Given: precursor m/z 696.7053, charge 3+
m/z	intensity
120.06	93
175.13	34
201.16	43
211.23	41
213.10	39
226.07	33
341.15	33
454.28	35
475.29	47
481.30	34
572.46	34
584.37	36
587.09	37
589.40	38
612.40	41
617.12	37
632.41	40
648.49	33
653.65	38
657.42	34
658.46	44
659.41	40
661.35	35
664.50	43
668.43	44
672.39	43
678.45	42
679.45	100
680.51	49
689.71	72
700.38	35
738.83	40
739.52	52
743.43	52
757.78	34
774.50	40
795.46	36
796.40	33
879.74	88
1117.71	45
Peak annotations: 175.13 is y1; 475.29 is y4; 774.50 is y7; 1117.71 is y10; 689.71 is y12²⁺; 738.83 is y13²⁺; 795.46 is y14²⁺; 879.74 is y16²⁺; 587.09 is y16³⁺; 612.40 is b6; 120.06 is Imm-F
Candidates, best first:
1. ENSPAIVFIDEVDAIATKR	high
PTMs: none | Elemental formula: C92H150N24O31 | Monoisotopic mass: 2087.0899 Da | Precursor mass error: +2.0 ppm | Intensity explained: 32% | Bonds covered: 8 of 18 | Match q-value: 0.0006 | Organism: Toxoplasma gondii | Observed mass: 2087.094 Da | Order not shown by the fragments: E1-S3, P4-A5, F8-I9, D10-V12, D13-I15, A16-K18

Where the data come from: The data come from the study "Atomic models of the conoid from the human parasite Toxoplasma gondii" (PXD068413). The biological source of the sample is Toxoplasma gondii. Proteins were cut into peptides with trypsin. The instrument in this experiment was Orbitrap Eclipse. MS2 resolution: low (0.5 m/z tolerance).